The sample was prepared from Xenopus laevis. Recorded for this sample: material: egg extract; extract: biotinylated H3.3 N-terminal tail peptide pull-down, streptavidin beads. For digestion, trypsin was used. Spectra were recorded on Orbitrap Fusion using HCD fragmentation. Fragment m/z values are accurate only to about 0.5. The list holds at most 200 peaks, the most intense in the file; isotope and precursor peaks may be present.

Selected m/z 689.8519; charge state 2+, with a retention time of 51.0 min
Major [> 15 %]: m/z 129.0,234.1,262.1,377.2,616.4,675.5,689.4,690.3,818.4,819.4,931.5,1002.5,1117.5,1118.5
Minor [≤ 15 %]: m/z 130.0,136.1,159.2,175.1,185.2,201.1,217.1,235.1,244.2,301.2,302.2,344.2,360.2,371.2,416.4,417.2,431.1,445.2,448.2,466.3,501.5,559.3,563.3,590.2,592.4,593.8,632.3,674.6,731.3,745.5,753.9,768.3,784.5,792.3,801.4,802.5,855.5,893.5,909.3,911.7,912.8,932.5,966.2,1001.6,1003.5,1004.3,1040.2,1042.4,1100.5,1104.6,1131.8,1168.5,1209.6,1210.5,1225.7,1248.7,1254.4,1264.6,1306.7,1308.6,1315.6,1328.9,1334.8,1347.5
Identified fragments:
ion	m/z
y1	175.1
y3	416.4
y5	616.4
y6	731.3
y7	818.4
y8	931.5
y8++	466.3
y9	1002.5
y10	1117.5
y10++	559.3
y11	1264.6
b2	262.1
b3	377.2
b4	448.2
y7-NH3	801.4
b2-H2O	244.2
b3-NH3	360.2
b4-NH3	431.1
a2	234.1
y7 isotope	819.4
y8 isotope	932.5
y9 isotope	1003.5
y10 isotope	1118.5
Top candidate: NFDALSDAEKLR
How sure: confident, 99%
Other contenders: -
Modifications: none
Theoretical neutral mass: 1377.6888 Da
Precursor error: +0.3 ppm
Bond coverage: 9 of 11
Neutral mass: 1377.689 Da
Termini: one end was not made by the enzyme
Order taken from the database: A8-E9, K10-L11